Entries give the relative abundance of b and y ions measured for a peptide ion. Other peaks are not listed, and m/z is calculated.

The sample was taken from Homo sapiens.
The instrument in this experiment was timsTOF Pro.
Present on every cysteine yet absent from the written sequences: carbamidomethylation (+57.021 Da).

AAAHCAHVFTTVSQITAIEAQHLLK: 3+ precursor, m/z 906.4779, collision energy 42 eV
351.1775 0.07 "b4"
355.2214 0.35 "y6++"
360.1557 0.37 "b7++"
373.2809 0.32 "y3"
476.2847 0.43 "y8++"
483.2242 0.27 "b9++"
510.3398 0.39 "y4"
511.2082 0.19 "b5"
511.8033 0.45 "y9++"
533.7480 0.60 "b10++"
562.3271 0.25 "y10++"
582.2453 0.32 "b6"
584.2719 0.60 "b11++"
618.8691 0.78 "y11++"
633.8060 1.00 "b12++"
638.3984 0.29 "y5"
677.3221 0.56 "b13++"
682.8984 0.31 "y12++"
709.4355 0.16 "y6"
719.3042 0.34 "b7"
726.4145 0.29 "y13++"
741.3513 0.43 "b14++"
797.8934 0.37 "b15++"
818.3726 0.41 "b8"
838.4781 0.30 "y7"
848.4172 0.28 "b16++"
883.9358 0.07 "b17++"
940.4778 0.32 "b18++"
950.5306 0.65 "y17++"
951.5622 0.39 "y8"
965.4410 0.06 "b9"
1000.0648 0.52 "y18++"
1022.5993 0.43 "y9"
1040.5177 0.51 "b20++"
1123.6470 0.30 "y10"
1229.6184 0.41 "b23++"
1236.7311 0.29 "y11"
1286.1605 0.36 "b24++"
1353.6368 0.22 "b13"
1364.7897 0.07 "y12"
1451.8217 0.07 "y13"
1550.8900 0.07 "y14"

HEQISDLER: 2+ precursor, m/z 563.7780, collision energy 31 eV
267.1088 0.45 "b2"
395.1674 0.64 "b3"
417.2456 0.28 "y3"
508.2514 0.35 "b4"
532.2725 0.30 "y4"
595.2834 0.17 "b5"
619.3046 1.00 "y5"
710.3104 0.09 "b6"
732.3887 0.51 "y6"
823.3945 0.07 "b7"
860.4472 0.57 "y7"
989.4898 0.41 "y8"

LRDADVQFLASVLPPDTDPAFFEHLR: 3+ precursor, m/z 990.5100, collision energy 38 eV
288.2030 0.93 "y2"
399.7089 0.54 "b7++"
424.7243 0.87 "y6++"
473.2431 0.58 "b8++"
508.7693 0.72 "y8++"
529.7851 0.48 "b9++"
554.3045 0.13 "y4"
565.3036 0.74 "b10++"
566.2827 0.52 "y9++"
571.2834 0.41 "b5"
608.8196 0.49 "b11++"
658.3539 0.62 "b12++"
670.3519 0.14 "b6"
701.3729 0.39 "y5"
714.8959 0.12 "b13++"
722.8464 0.44 "y12++"
771.3728 0.98 "y13++"
798.4105 0.58 "b7"
827.9149 0.28 "y14++"
848.4413 0.13 "y6"
920.9650 0.26 "y16++"
945.4789 0.44 "b8"
977.4995 0.16 "b18++"
1016.5312 0.55 "y8"
1058.5629 0.31 "b9"
1131.5582 1.00 "y9"
1315.7004 0.29 "b12"
1428.7845 0.13 "b13"
1444.6855 0.31 "y12"

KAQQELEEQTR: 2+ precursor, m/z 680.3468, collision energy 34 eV
200.1394 0.10 "b2"
276.1666 0.15 "y2"
328.1979 0.28 "b3"
404.2252 0.25 "y3"
456.2565 0.17 "b4"
533.2678 0.43 "y4"
585.2991 0.24 "b5"
662.3104 0.45 "y5"
698.3832 0.16 "b6"
775.3945 1.00 "y6"
827.4258 0.11 "b7"
904.4371 0.36 "y7"
956.4683 0.09 "b8"
1032.4956 0.38 "y8"
1084.5270 0.09 "b9"
1160.5542 0.25 "y9"
1185.5746 0.09 "b10"
1231.5913 0.25 "y10"

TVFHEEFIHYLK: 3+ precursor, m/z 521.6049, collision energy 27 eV
201.1234 0.20 "b2"
260.1969 0.09 "y2"
337.2052 0.15 "y5++"
410.7394 0.14 "y6++"
423.2602 0.23 "y3"
485.2507 0.15 "b4"
539.7820 0.12 "y8++"
560.3191 0.30 "y4"
570.7773 0.26 "b9++"
608.3115 1.00 "y9++"
614.2933 0.03 "b5"
652.3090 0.16 "b10++"
673.4032 0.16 "y5"
681.8457 0.60 "y10++"
731.3799 0.21 "y11++"
743.3359 0.19 "b6"
820.4716 0.11 "y6"
890.4043 0.08 "b7"
949.5142 0.03 "y7"
1003.4883 0.16 "b8"
1078.5568 0.19 "y8"
1215.6157 0.09 "y9"

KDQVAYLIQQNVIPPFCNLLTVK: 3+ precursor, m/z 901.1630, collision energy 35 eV
246.1812 0.19 "y2"
347.2289 0.04 "y3"
372.1878 0.05 "b3"
460.3130 0.04 "y4"
466.2660 0.21 "b8++"
471.2562 0.16 "b4"
530.2953 0.04 "b9++"
542.2933 0.66 "b5"
546.2995 0.12 "y9++"
594.3246 0.16 "b10++"
594.8259 0.89 "y10++"
651.3461 0.66 "b11++"
651.3679 0.22 "y11++"
700.8802 1.00 "b12++"
700.9022 0.38 "y12++"
705.3566 0.29 "b6"
757.4223 0.40 "b13++"
757.9236 0.38 "y13++"
805.9487 0.16 "b14++"
818.4407 0.26 "b7"
821.9529 0.16 "y14++"
885.9822 0.08 "y15++"
928.0093 0.12 "b16++"
931.5247 0.13 "b8"
942.5242 0.12 "y16++"
994.5390 0.04 "y8"
999.0663 0.20 "y17++"
1059.5834 0.04 "b9"
1091.5918 0.19 "y9"
1121.5881 0.12 "b19++"
1188.6445 0.51 "y10"
1228.6539 0.17 "b21++"
1301.6848 0.10 "b11"
1301.7286 0.19 "y11"
1400.7533 0.09 "b12"
1400.7970 0.04 "y12"
1513.8373 0.04 "b13"
1514.8400 0.04 "y13"

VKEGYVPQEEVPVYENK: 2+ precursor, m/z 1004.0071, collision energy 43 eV
261.1557 0.26 "y2"
357.2133 0.67 "b3"
390.1983 0.10 "y3"
553.2617 0.12 "y4"
577.2980 0.44 "b5"
652.3301 0.38 "y5"
676.3665 1.00 "b6"
749.3828 0.49 "y6"
773.4192 0.38 "b7"
901.4778 0.46 "b8"
1234.5950 0.19 "y10"
1331.6478 0.83 "y11"

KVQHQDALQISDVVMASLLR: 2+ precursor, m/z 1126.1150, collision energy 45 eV
288.2030 0.52 "y2"
493.2881 0.55 "b4"
559.3562 0.68 "y5"
621.3467 0.12 "b5"
690.3967 0.45 "y6"
736.3737 0.34 "b6"
807.4108 1.00 "b7"
888.5335 0.54 "y8"
920.4948 0.33 "b8"
1090.5925 0.12 "y10"
1161.6375 0.15 "b10"
1331.7351 0.30 "y12"

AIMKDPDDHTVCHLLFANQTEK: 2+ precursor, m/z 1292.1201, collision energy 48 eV
559.2908 0.36 "b5"
619.3046 0.84 "y5"
690.3417 1.00 "y6"
771.3705 0.45 "b7"
886.3975 0.74 "b8"
950.4942 0.81 "y8"
1223.5725 0.40 "b11"